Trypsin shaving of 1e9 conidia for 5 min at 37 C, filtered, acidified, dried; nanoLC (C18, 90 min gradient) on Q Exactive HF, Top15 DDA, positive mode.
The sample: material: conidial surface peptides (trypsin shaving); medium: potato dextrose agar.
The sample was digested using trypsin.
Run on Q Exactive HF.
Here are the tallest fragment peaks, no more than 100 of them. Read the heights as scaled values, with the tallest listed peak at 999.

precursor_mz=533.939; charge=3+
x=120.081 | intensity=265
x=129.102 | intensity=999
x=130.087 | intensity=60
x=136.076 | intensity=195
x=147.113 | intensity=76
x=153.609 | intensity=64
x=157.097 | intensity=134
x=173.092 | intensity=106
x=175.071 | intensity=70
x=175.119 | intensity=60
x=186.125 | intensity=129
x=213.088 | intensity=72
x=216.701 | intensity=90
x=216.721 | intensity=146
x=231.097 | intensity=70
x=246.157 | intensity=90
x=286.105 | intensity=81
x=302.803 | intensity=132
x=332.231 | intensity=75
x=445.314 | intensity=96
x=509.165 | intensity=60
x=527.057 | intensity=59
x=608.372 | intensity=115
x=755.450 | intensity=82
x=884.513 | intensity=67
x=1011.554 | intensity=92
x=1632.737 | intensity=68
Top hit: GVDSTEAANFYLGKK, probability 0.99
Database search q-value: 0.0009; Measured neutral mass: 1598.795 Da; Stretches of unproven order: G1-V2, D3-E6, A7-N9, G13-K14
Fragment assignments:
ion	m/z
F immonium	120.081
a2	129.102
y1-NH3	130.087
Y immonium	136.076
y1	147.113
b2	157.097
internal GK	186.125
internal TE-H2O	213.088
internal TE	231.097
y3	332.231
y4	445.314
y5	608.372
y6	755.450
y9	1011.554